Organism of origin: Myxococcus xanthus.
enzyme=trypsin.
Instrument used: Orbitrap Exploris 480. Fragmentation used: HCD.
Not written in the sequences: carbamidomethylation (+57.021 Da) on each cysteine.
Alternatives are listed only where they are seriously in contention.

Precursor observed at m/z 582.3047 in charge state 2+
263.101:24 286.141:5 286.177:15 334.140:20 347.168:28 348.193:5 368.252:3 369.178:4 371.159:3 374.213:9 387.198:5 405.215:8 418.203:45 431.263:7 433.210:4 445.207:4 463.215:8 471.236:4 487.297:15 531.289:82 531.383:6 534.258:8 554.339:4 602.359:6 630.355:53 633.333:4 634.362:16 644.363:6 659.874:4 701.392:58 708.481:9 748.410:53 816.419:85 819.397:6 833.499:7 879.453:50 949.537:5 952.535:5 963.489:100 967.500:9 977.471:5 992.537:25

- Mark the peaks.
  263.101: int(FD)
286.141: int(DAV)
334.140: int(FDA)
347.168: y3
348.193: b3
418.203: y4
433.210: int(FDAV)
445.207: b4-H2O
463.215: b4
531.289: y5
534.258: b5
630.355: y6
633.333: b6
701.392: y7
816.419: y8
963.489: y9

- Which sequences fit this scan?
  SLFDAVLAGDR, confident, 99%

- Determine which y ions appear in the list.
  y3, y4, y5, y6, y7, y8 and y9.

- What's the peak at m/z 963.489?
  The signal at m/z 963.489 is annotated y9: the last 9 residues (FDAVLAGDR), charge 1+.

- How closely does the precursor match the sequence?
  The calculated m/z comes out at 582.3064, for an error of -2.9 ppm.

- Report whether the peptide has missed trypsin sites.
  There are none.